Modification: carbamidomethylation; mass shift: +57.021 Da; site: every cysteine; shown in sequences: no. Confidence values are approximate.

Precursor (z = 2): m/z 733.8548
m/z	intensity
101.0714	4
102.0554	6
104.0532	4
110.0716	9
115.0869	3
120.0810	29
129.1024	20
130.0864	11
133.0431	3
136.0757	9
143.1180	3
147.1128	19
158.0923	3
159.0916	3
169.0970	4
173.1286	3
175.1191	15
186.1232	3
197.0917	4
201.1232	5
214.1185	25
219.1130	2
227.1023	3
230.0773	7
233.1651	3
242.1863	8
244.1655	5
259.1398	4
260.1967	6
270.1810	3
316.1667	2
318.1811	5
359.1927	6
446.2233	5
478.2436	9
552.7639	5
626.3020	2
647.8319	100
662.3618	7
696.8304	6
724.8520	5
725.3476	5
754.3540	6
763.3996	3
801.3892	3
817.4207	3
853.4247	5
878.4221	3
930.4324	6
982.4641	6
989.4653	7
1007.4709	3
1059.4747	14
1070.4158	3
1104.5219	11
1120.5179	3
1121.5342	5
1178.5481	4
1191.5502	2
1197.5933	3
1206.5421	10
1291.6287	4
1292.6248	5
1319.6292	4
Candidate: [Carbamyl]-EGVREVFEMATR
Chance of being right: 85%
Next best: something else (prob. 15%)
Modifications: carbamylation on the N-terminus
Precursor mass error: -2.3 ppm
Explained intensity: 45%
Bond coverage: 9 of 11
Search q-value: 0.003
Source protein: Rho-related GTP-binding protein RhoC (RHOC, P08134)
Position in protein: 165-176
Organism: Homo sapiens
Stretches of unproven order: V3-R4, F7-E8
Fragment annotation: [(175.12, "y1"), (478.24, "y4"), (754.35, "y6"), (853.42, "y7"), (982.46, "y8"), (647.83, "y11^2"), (230.08, "b2"), (989.47, "b8"), (1120.52, "b9"), (1191.55, "b10"), (158.09, "y1-17"), (259.14, "y2-17"), (1121.53, "y9-17"), (724.85, "precursor-18^2"), (725.35, "precursor-17^2"), (102.06, "imm(E)"), (104.05, "imm(M)"), (120.08, "imm(F)")]

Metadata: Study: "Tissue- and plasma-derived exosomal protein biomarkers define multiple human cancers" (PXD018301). Species listed for the study: Homo sapiens and Mus musculus. Recorded for this sample: strain: 4T1 (breast cancer cell line); material: exosomes from cell culture supernatant; extract: sequential ultracentrifugation, tryptic digest. The digestion used trypsin. The technique used to fragment the peptides was HCD.